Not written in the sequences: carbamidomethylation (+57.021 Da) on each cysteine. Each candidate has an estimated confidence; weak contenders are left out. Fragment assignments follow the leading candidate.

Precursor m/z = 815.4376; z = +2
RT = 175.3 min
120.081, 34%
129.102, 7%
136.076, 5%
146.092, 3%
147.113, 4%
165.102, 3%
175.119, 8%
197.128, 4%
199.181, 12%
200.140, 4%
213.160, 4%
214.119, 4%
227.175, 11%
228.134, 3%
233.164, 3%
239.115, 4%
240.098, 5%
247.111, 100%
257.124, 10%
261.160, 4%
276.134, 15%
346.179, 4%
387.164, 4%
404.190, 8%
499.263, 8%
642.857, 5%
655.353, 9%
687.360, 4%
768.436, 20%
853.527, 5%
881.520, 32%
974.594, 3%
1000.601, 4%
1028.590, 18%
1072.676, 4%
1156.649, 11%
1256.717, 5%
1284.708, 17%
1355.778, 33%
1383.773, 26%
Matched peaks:
F immonium	120.081
VP internal	197.128
LL-CO internal	199.181
QV-CO internal	200.140
VL internal	213.160
LL internal	227.175
QV internal	228.134
LF-CO internal	233.164
y2+	247.111
QQ internal	257.124
LF internal	261.160
FQ internal	276.134
y3+	346.179
FQQ internal	404.190
b4+	499.263
b11++	642.857
b6+	655.353
b7+	768.436
a8+	853.527
b8+	881.520
a9+	1000.601
b9+	1028.590
b10+	1156.649
a11+	1256.717
b11+	1284.708
a12+	1355.778
b12+	1383.773
Rank 1: LRNDGVLLFQQVPM (0.99)
Formula: C73H120N20O20S
Monoisotopic mass: 1628.8708 Da
Precursor error: -6.3 ppm
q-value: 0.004
Peptide ends: one end was not made by the enzyme
Residues whose order the peaks leave open: L1-D4, G5-V6, P13-M14

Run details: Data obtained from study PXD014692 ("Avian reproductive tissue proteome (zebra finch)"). Sample source (organism): Taeniopygia guttata. Conditions of this sample: run type: fraction series; extract: RIPA buffer protein extract, SDS-PAGE in-gel tryptic digest. For digestion, trypsin was used. Spectra were recorded on Q Exactive using HCD fragmentation.